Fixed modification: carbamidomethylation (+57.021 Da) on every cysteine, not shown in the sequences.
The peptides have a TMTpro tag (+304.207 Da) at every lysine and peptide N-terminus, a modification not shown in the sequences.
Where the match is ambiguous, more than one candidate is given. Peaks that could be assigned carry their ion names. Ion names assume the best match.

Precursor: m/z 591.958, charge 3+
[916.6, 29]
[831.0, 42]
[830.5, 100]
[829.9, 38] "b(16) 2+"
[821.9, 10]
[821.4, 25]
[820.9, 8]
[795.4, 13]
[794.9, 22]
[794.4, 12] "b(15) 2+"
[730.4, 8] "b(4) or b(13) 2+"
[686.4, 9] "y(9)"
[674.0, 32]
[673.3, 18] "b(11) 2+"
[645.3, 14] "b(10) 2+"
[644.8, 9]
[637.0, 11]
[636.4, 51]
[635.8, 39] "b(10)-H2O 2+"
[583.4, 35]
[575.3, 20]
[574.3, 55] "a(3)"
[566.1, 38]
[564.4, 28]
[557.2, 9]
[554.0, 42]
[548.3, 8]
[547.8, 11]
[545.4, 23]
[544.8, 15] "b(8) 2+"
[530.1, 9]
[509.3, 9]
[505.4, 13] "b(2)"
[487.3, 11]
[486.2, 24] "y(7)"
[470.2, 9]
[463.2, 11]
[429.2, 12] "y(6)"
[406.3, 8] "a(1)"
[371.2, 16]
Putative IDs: {"EAPQGDDATVGGGAGAP": "90%"}
Modifications: only the fixed ones
Calculated monoisotopic mass: 1772.8502 Da
Share of listed intensity explained: 30%
Bond coverage: 6 of 16
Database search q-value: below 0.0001
Species: Streptomyces formicae
Precursor neutral mass: 1772.852 Da
Order not fixed by the main ion series: E1-A2, P3-A8, T9-V10, G12-G15

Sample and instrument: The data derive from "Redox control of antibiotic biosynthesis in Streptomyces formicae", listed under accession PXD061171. The sample originates from Streptomyces formicae. Cleaved with trypsin. The measurements used Orbitrap Eclipse as the mass spectrometer and CID for fragmentation. Fragment masses are of low resolution, good to about 0.5 m/z.